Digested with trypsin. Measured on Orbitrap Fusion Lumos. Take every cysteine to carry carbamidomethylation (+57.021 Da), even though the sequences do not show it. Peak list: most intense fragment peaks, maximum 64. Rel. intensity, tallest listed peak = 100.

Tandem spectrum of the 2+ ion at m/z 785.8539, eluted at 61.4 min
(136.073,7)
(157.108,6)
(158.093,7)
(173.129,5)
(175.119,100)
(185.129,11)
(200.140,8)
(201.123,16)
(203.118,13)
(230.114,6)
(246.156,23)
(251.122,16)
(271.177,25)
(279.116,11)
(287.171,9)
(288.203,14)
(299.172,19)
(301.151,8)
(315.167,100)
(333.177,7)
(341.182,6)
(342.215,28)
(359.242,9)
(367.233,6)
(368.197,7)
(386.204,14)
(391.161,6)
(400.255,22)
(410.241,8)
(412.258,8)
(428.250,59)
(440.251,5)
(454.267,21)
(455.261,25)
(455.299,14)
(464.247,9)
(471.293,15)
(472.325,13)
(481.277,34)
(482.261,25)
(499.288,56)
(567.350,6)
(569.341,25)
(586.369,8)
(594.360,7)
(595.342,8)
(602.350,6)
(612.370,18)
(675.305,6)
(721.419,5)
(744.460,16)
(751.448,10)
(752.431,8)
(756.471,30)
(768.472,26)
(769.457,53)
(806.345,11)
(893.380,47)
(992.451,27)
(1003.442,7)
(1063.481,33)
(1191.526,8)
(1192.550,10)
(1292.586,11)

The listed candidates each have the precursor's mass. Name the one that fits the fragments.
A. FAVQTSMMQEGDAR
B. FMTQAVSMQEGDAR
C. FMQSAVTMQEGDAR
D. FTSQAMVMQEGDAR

Option B: FMTQAVSMQEGDAR. The number of matched b and y ions is 4 for A, 9 for B, 6 for C and 4 for D.

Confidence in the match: near certain
Marked peaks: y1 (175.119), y2 (246.156), y6 (675.305), y7 (806.345), y8 (893.380), y9 (992.451), y10 (1063.481), y12 (1292.586), b2 (279.116), y1-H2O (157.108), y1-NH3 (158.093), a2 (251.122), QAV internal (299.172), TQA internal (301.151), QAVS internal (386.204)